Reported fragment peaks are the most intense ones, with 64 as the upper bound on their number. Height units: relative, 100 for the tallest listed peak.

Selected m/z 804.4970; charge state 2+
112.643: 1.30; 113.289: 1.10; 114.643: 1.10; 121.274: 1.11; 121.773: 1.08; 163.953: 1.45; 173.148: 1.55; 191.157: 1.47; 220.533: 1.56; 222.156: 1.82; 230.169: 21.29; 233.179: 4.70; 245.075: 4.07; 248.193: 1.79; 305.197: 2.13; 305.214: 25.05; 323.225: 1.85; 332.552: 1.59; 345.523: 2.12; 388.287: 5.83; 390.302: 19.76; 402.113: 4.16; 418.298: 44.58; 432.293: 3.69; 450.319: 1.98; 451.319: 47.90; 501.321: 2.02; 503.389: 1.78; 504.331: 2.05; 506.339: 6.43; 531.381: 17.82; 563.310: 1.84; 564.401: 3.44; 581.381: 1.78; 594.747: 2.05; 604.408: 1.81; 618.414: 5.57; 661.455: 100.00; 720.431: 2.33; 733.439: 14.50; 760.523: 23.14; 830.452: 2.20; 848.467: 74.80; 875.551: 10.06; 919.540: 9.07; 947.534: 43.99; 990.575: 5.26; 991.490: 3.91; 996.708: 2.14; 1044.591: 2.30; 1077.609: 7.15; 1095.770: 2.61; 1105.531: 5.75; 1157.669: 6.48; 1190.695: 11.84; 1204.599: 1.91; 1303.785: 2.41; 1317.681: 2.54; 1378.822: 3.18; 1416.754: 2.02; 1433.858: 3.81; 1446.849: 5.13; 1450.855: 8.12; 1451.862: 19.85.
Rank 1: (tmtpro)-ILSDDVPIK(tmtpro)
Est. probability: 99%
Formula: C61[13C]14H128N12[15N]4O21
Explained intensity: 76%
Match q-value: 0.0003
Protein: UV excision repair protein RAD23 homolog A (Rad23a, P54726)
Observed mass: 1606.979 Da
Residues whose order the peaks leave open: none
Annotated peaks:
y1 451.319
y2 564.401
y3 661.455
y4 760.523
y5 875.551
y6 990.575
y7 1077.609
y8 1190.695
b1 418.298
b2 531.381
b3 618.414
b4 733.439
b5 848.467
b6 947.534
b7 1044.591
b8 1157.669
b5-H2O 830.452
a1 390.302
a2 503.389
a6 919.540
whole tag 305.214

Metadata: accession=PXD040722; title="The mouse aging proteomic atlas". The sample was obtained from Mus musculus. The proteins had been digested by trypsin. Data were collected on Orbitrap Fusion Lumos.